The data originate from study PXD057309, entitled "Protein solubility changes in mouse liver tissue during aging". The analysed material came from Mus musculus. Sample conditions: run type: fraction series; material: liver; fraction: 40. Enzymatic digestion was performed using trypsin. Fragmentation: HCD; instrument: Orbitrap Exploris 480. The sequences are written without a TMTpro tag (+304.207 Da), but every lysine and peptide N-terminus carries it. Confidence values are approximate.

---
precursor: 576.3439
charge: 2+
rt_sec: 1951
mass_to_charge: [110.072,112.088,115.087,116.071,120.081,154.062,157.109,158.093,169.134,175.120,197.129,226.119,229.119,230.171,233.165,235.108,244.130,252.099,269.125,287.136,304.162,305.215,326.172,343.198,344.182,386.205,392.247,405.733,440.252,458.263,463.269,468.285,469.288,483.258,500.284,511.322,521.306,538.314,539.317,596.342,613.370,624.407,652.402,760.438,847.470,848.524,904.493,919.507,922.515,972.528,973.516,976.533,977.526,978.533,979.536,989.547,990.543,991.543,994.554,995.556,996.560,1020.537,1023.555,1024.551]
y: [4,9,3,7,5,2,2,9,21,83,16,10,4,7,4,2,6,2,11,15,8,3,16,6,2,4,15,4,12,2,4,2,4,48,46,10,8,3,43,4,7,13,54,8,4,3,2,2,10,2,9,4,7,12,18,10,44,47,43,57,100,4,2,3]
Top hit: SFIPVER
Estimated probability: 98%
Chemical formula: C47[13C]7H87N11[15N]2O14
Monoisotopic mass: 1150.6671 Da
Error: +5.3 ppm
Matched intensity: 49%
Bond coverage: 5 of 6
Stretches of unproven order: P4-V5
Explained peaks:
175.120,y1
304.162,y2
500.284,y4
613.370,y5
760.438,y6
392.247,b1
539.317,b2
652.402,b3
848.524,b5
157.109,y1-18
158.093,y1-17
287.136,y2-17
386.205,y3-17
483.258,y4-17
596.342,y5-17
521.306,b2-18
511.322,a2
624.407,a3
169.134,int PV-28
197.129,int PV
229.119,int VE
326.172,int PVE
112.088,Imm-R-17
120.081,Imm-F
305.215,intact tag